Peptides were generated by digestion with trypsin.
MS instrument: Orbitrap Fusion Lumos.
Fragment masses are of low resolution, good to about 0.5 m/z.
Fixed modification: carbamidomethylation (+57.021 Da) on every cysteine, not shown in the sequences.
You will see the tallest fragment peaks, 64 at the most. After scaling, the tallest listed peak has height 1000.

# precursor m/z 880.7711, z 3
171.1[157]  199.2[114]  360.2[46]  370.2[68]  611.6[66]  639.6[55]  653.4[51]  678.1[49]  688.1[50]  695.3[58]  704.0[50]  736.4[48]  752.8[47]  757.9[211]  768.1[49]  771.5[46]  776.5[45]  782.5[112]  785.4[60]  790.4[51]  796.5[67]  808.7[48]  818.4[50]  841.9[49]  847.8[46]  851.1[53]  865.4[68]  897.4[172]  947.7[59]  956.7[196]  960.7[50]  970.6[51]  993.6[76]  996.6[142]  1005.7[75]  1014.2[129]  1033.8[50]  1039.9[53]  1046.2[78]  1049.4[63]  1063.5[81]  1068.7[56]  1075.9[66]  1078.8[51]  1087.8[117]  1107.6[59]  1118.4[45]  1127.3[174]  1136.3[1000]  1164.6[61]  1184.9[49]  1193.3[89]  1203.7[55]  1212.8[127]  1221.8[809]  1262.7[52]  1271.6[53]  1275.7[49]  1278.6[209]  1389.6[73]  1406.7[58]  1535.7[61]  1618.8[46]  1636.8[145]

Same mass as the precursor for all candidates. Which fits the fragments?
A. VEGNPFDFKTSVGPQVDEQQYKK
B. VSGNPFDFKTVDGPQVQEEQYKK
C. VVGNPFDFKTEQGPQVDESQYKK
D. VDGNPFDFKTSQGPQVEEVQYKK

Candidate C. Number of matched b and y ions: 3 for A, 2 for B, 21 for C and 4 for D.

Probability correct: 99%
Fragment annotation:
  653.4 y5
  782.5 y6
  897.4 y7
  996.6 y8
  1278.6 y11
  1406.7 y12
  704.0 y12^2
  1535.7 y13
  1636.8 y14
  956.7 y16^2
  1014.2 y17^2
  1087.8 y18^2
  1136.3 y19^2
  757.9 y19^3
  1193.3 y20^2
  199.2 b2
  370.2 b4
  1107.6 y9-NH3
  1203.7 y10-H2O
  1618.8 y14-H2O
  947.7 y16-H2O^2
  1127.3 y19-H2O^2
  1212.8 y21-H2O^2
  171.1 a2
  1221.8 y21^2 or y10